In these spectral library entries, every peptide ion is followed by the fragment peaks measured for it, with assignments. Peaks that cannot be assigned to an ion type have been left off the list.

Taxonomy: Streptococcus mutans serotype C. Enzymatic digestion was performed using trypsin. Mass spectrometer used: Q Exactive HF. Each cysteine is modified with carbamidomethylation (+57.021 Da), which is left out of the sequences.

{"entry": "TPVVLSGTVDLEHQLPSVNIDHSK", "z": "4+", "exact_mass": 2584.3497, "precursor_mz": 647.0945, "mz": [185.09, 185.16, 197.13, 199.11, 199.14, 201.12, 213.16, 225.10, 234.14, 253.09, 266.12, 267.11, 280.16, 296.20, 298.18, 340.12, 353.19, 369.25, 371.20, 395.17, 397.24, 409.28, 468.22, 482.33, 486.23, 490.24, 492.32, 498.76, 508.25, 510.33, 581.30, 597.36, 599.31, 636.37, 654.38, 674.86, 687.85, 695.34, 696.34, 713.36, 737.42, 738.89, 739.39, 755.43, 795.42, 812.42, 857.92, 866.44, 899.46, 969.52, 978.50, 979.49, 995.00, 996.51, 1029.51, 1038.52, 1095.06, 1109.59, 1220.62, 1237.65, 1374.71], "height": [9, 19, 32, 40, 14, 13, 12, 12, 14, 16, 9, 6, 15, 31, 84, 6, 12, 19, 45, 8, 59, 10, 9, 7, 44, 7, 10, 14, 12, 25, 8, 8, 34, 9, 6, 6, 8, 11, 18, 100, 19, 23, 24, 9, 16, 23, 6, 13, 27, 10, 13, 18, 11, 88, 8, 26, 8, 23, 9, 7, 9], "ion": ["internal PS", "internal VL-CO", "internal PV", "b2", "internal VV", "internal LS", "internal VL", "internal HS", "y2", "internal DH", "internal HQ", "internal EH", "b3-H2O", "internal PVV", "b3", "internal DHS", "y3-H2O", "a4", "y3", "internal EHQ", "b4", "internal PVVL", "y4-H2O", "a5", "y4", "y9-NH3²⁺", "b5-H2O", "y9²⁺", "internal LEHQ", "b5", "y5-H2O", "b6", "y5", "b7-H2O", "b7", "b13²⁺", "y12²⁺", "y6-H2O", "y6-NH3", "y6", "b8-H2O", "b14²⁺", "b14²⁺+i", "b8", "b15²⁺", "y7", "y15-NH3²⁺", "y15²⁺", "y8", "b10", "y9-H2O", "y9-NH3", "y18²⁺", "y9", "y19-H2O²⁺", "y19²⁺", "y20²⁺", "y10", "y11-NH3", "y11", "y12"]}
ID confidence: 99%